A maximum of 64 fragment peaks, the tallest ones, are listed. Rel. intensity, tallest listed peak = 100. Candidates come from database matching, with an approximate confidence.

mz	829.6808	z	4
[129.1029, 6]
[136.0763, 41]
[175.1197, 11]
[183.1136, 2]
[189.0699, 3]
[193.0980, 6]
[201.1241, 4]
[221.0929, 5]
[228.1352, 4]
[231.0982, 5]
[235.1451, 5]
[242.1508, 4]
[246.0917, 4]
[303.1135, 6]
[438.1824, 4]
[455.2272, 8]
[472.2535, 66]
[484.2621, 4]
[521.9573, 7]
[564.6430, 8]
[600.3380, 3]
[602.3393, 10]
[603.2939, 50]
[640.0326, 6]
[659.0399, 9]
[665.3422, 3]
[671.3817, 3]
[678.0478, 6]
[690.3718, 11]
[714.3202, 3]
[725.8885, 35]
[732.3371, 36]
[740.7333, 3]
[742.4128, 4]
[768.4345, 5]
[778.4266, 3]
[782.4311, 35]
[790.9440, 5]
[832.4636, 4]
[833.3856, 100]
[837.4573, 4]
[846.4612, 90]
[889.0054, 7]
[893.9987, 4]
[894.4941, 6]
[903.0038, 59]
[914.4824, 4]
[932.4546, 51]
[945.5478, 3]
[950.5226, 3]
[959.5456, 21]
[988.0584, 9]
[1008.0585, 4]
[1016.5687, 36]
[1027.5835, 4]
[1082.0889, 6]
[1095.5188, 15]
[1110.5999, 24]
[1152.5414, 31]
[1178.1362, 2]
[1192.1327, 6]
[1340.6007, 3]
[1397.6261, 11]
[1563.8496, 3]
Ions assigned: 175.1197 = y1 +R, 472.2535 = y4 +PAE, 603.2939 = y5 +M, 732.3371 = y6 +E, 833.3856 = y7 +T, 932.4546 = y8 +V, 1095.5188 = y9 +Y, 1152.5414 = y10 +G, 1340.6007 = y12 +GM, 1397.6261 = y13 +G, 600.3380 = b6, 671.3817 = b7 +A, 742.4128 = b8 +A, 1027.5835 = b11 +TAI, 690.3718 = b14^2 +SHQ, 725.8885 = b15^2 +A, 484.2621 = b15^3, 1563.8496 = b16 +I, 782.4311 = b16^2, 521.9573 = b16^3, 846.4612 = b17^2 +Q, 564.6430 = b17^3, 903.0038 = b18^2 +I, 602.3393 = b18^3, 959.5456 = b19^2 +L, 640.0326 = b19^3, 988.0584 = b20^2 +G, 659.0399 = b20^3, 1016.5687 = b21^2 +G, 678.0478 = b21^3, 1082.0889 = b22^2 +M, 1110.5999 = b23^2 +G, 740.7333 = b23^3, 1192.1327 = b24^2 +Y, 455.2272 = y4-NH3, 714.3202 = y6-H2O, 837.4573 = b17-H2O^2, 893.9987 = b18-H2O^2, 894.4941 = b18-NH3^2, 1008.0585 = b21-NH3^2, 183.1136 = internal IS-H2O, 189.0699 = internal GM, 193.0980 = internal GY-CO, 201.1241 = internal IS, 221.0929 = internal GY, 228.1352 = internal LGG, 231.0982 = internal TE, 242.1508 = internal IQ, 246.0917 = internal GGM, 303.1135 = internal GGMG, 136.0763 = Y immonium
Peptide: KLAASEAATAISHQAIQILGGMGYVTEMPAER selected as M+1, probability 90%
Mods: none
Protein: Short-chain specific acyl-CoA dehydrogenase, mitochondrial (ACADS, P16219)
Protein positions: 349-380
Species: Homo sapiens
Residues whose order the peaks leave open: K1-E6, T9-I11, S12-Q14, P29-E31

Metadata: The material is from Homo sapiens. MS/MS fragmentation: HCD.